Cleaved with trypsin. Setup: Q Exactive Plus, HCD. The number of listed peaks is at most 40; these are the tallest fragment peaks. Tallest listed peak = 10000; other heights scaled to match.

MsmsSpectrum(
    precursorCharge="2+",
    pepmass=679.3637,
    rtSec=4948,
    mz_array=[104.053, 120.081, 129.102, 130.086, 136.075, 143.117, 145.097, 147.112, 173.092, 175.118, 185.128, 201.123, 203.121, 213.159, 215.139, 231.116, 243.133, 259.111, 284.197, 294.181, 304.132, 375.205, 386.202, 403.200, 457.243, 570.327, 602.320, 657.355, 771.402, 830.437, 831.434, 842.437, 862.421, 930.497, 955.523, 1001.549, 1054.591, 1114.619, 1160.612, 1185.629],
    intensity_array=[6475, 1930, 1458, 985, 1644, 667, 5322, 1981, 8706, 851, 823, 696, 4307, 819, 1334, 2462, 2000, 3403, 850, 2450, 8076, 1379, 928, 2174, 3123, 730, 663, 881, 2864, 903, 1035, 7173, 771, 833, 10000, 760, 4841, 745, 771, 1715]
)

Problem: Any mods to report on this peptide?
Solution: No, none to report.

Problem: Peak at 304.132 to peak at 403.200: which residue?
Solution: The residue mass of valine (V) is 99.068, which matches the gap of 99.068.

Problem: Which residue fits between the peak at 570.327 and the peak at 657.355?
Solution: The gap equals 87.028 and corresponds to serine (S), which has a residue mass of 87.032.

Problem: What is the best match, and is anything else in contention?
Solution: TAMVLANSLYFK
Chance of being right: 99%

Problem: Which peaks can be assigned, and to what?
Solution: 955.523 [y8], 173.092 [b2], 304.132 [b3], 842.437 [y7], 104.053 [immonium M], 145.097 [a2], 1054.591 [y9], 203.121 [int MV-28], 457.243 [y3], 771.402 [y6], 231.116 [int MV], 294.181 [y2], 403.200 [b4], 147.112 [y1], 120.081 [immonium F], 1185.629 [y10], 136.075 [immonium Y], 129.102 [y1-18], 375.205 [a4], 130.086 [y1-17], 386.202 [y6^2+], 657.355 [y5], 284.197 [int VLA], 185.128 [int LA], 213.159 [int VL], 570.327 [y4], 201.123 [int SL]

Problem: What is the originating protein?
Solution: Serpin domain-containing protein (AXG93_4461s1320, A0A176WRI7), residues 164 to 175 (other genes whose proteins hold it: 1).

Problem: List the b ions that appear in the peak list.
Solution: b2, b3 and b4.